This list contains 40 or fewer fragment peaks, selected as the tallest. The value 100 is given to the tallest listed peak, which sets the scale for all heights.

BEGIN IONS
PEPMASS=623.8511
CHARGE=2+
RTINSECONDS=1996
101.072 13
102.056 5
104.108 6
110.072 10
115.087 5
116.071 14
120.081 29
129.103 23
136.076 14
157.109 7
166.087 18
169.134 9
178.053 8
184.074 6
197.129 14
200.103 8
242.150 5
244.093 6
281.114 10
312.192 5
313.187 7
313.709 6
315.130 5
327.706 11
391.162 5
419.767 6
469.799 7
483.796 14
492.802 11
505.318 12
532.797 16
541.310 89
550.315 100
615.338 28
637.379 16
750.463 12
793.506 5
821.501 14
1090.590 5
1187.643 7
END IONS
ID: RLVREIAQDF (99%)
Monoisotopic mass: 1245.6830 Da | Intensity explained: 54% | Order not shown by the fragments: L2-E5, I6-A7
Assignments: 166.087 = y1; 281.114 = y2; 1090.590 = y9; 327.706 = b5 2+; 419.767 = b7 2+; 483.796 = b8 2+; 541.310 = b9 2+; 391.162 = y3-H2O; 637.379 = b5-NH3; 750.463 = b6-NH3; 821.501 = b7-NH3; 532.797 = b9-NH3 2+; 615.338 = prec-NH3 2+; 200.103 = int(AQ); 244.093 = int(QD); 313.187 = int(IAQ); 315.130 = int(AQD); 101.072 = Imm-Q; 102.056 = Imm-E; 120.081 = Imm-F

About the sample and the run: The sample was prepared from Macrostomum lignano. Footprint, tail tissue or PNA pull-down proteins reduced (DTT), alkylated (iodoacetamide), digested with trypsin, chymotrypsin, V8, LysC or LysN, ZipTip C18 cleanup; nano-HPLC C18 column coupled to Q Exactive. Recorded for this sample: strain: DV1; material: tail tissue; extract: deglycosylated. Proteins were digested with Lys-N. Acquisition details: instrument Q Exactive, fragmentation HCD.